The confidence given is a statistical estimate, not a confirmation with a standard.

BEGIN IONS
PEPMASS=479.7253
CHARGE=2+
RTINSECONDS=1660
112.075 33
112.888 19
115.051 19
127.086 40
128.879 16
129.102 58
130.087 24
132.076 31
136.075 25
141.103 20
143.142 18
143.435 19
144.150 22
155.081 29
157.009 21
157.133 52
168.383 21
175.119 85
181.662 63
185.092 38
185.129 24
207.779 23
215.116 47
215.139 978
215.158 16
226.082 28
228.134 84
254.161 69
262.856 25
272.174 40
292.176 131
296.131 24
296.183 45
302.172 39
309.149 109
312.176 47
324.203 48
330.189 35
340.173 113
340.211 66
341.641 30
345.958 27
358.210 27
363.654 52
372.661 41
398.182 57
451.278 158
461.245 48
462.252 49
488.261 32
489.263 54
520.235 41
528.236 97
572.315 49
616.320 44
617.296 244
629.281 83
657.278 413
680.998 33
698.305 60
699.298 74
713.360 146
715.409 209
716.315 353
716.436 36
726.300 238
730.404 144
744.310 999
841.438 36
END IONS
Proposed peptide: RPC(cam)NESPV (confidence 0.95)
Chemical formula: C38H63N13O14S | Calculated monoisotopic mass: 957.4338 Da | Precursor error: +2.3 ppm | Share of listed intensity explained: 52% | Cleavages seen: 4 of 7 | Source protein: Mycofactocin maturase MftC (mftC, P9WJ79) | Location: 384-391 | Order taken from the database: R1-P2, C3-N4, P7-V8
Labelled peaks:
215.139  y(2)
302.172  y(3)
254.161  b(2)
528.236  b(4)
657.278  b(5)
744.310  b(6)
372.661  b(6)++
726.300  b(6)-H2O
363.654  b(6)-H2O++
629.281  a(5)
716.315  a(6)
185.092  int SP

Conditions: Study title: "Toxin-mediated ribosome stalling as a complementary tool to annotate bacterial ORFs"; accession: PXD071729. In terms of species, the sample is from Mycobacterium tuberculosis H37Rv. For digestion, trypsin was used. The mass spectrometer used for acquisition was Orbitrap Eclipse.